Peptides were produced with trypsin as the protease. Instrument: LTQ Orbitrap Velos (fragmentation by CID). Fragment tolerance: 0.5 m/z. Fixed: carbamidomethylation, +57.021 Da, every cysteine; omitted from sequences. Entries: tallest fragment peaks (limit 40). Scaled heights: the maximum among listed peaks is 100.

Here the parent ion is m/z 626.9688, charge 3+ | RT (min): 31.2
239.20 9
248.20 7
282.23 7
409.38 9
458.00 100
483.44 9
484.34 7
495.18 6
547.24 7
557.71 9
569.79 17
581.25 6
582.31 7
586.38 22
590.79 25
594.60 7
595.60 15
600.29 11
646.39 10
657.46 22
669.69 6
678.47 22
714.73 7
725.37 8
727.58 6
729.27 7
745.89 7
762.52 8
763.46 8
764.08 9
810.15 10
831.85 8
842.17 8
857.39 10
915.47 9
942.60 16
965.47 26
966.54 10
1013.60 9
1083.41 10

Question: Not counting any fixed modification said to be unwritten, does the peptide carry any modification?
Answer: None to report.

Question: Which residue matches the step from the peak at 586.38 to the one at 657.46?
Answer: The distance between the peaks is 71.08, which fits the residue mass of alanine (A), 71.04.

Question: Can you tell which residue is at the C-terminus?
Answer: Arginine, symbol R.

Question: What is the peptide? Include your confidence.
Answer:
#1 SEHPQVTADPCAPWKR: confident, 99%

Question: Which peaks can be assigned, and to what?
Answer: 409.38 (y6²⁺), 458.00 (y7²⁺), 483.44 (b9²⁺), 586.38 (y4), 657.46 (y5), 678.47 (b6), 762.52 (b7-NH3), 831.85 (y14²⁺), 965.47 (b9), 966.54 (b9 M+1)

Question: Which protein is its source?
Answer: Transmembrane protein 89 (A0A8D1IPS1), residues 97 to 112 (other genes whose proteins hold it: 1).